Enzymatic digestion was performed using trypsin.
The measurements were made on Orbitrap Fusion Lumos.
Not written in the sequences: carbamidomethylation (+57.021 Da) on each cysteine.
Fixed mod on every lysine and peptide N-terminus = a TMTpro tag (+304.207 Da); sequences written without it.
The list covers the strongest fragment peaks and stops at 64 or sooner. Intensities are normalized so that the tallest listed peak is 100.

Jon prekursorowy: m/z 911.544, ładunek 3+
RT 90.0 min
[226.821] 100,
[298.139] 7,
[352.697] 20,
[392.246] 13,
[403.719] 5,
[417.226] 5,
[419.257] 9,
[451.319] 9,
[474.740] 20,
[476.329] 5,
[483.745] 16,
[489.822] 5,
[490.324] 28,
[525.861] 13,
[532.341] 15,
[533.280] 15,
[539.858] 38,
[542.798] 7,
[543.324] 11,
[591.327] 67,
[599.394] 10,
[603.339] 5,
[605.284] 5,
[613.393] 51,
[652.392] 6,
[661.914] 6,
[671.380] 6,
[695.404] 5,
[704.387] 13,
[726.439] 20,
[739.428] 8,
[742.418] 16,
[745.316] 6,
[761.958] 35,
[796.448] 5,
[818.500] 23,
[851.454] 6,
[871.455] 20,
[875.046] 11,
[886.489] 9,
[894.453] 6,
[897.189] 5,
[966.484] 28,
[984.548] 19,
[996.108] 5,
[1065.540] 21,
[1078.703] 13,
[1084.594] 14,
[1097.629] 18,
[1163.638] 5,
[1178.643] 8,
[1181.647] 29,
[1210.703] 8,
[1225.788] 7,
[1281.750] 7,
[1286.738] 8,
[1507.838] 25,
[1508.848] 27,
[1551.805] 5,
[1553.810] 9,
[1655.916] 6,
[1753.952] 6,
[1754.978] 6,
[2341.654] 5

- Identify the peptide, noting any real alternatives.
  KLEVFPEALLIEAQPLTGR - 99%

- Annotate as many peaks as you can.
  internal-PEA 298.139
b3 2+ 490.324
b4 2+ 539.858
y5 543.324
b5 2+ 613.393
b6 2+ 661.914
y6 671.380
b7 2+ 726.439
y7 742.418
b8 2+ 761.958
b9 2+ 818.500
y8 871.455
b10 2+ 875.046
y9 984.548
b12 2+ 996.108
b4 1078.703
y10 1097.629
y11 1210.703
b5 1225.788
y12 1281.750
y14 1507.838
y14 M+1 1508.848
Looks chimeric with: SPNTFDVIFLDPPTFSNSK, charge 3, m/z 912.15; its peaks: y1 451.319, b3 603.339, y3 652.392, b4 704.387, y4 739.428, b5 851.454, y5 886.489, b6 966.484, y7 1084.594, y8 1181.647, b11 1553.810